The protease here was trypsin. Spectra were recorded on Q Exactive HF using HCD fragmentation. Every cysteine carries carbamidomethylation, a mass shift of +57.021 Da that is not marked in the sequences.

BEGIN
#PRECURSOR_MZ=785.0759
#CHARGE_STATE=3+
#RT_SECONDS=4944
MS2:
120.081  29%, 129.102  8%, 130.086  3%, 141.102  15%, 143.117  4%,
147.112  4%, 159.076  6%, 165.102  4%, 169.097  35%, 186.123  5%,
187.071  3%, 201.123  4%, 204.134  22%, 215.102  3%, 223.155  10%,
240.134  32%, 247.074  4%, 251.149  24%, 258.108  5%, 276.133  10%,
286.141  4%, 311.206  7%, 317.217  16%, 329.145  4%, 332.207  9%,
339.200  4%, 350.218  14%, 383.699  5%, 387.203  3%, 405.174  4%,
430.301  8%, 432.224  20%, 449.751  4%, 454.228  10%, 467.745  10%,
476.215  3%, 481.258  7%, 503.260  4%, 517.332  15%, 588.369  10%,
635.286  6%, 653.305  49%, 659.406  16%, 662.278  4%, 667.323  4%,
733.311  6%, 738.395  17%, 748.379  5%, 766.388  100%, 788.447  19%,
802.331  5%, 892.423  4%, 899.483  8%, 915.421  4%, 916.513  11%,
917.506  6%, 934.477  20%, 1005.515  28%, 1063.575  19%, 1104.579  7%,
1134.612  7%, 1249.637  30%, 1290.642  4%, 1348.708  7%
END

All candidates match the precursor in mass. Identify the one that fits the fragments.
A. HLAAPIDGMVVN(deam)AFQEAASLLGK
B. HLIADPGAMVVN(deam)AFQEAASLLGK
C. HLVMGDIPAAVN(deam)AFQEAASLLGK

Candidate C, HLVMGDIPAAVN(deam)AFQEAASLLGK. Matching the b and y ions to the spectrum gives 18 for A, 18 for B and 26 for C.

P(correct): 0.99
Matched peaks:
| m/z | ion |
|---|---|
| 120.08 | immonium F |
| 129.10 | y1-H2O |
| 130.09 | y1-NH3 |
| 141.10 | internal PA-CO |
| 147.11 | y1 |
| 159.08 | internal AS |
| 169.10 | internal PA |
| 186.12 | y2-H2O |
| 187.07 | internal N(deam)A |
| 201.12 | internal SL |
| 204.13 | y2 |
| 215.10 | internal VN(deam) |
| 223.16 | a2 |
| 240.13 | internal PAA |
| 251.15 | b2 |
| 258.11 | internal QE |
| 276.13 | internal FQ |
| 286.14 | internal GDI |
| 317.22 | y3 |
| 329.15 | internal QEA |
| 332.21 | b3-H2O |
| 339.20 | internal PAAV |
| 350.22 | b3 |
| 383.70 | b7 2+ |
| 405.17 | internal FQE |
| 430.30 | y4 |
| 432.22 | b8 2+ |
| 449.75 | y9-H2O 2+ |
| 454.23 | internal PAAVN(deam) |
| 467.75 | b9 2+ |
| 476.22 | internal AFQE |
| 481.26 | b4 |
| 503.26 | b10 2+ |
| 517.33 | y5 |
| 588.37 | y6 |
| 653.31 | b6 |
| 659.41 | y7 |
| 738.40 | a7 |
| 748.38 | b7-H2O |
| 766.39 | b7 |
| 788.45 | y8 |
| 899.48 | y9-NH3 |
| 916.51 | y9 |
| 934.48 | b9 |
| 1005.52 | b10 |
| 1063.58 | y10 |
| 1104.58 | b11 |
| 1134.61 | y11 |
| 1249.64 | y12 |
| 1290.64 | b13 |
| 1348.71 | y13 |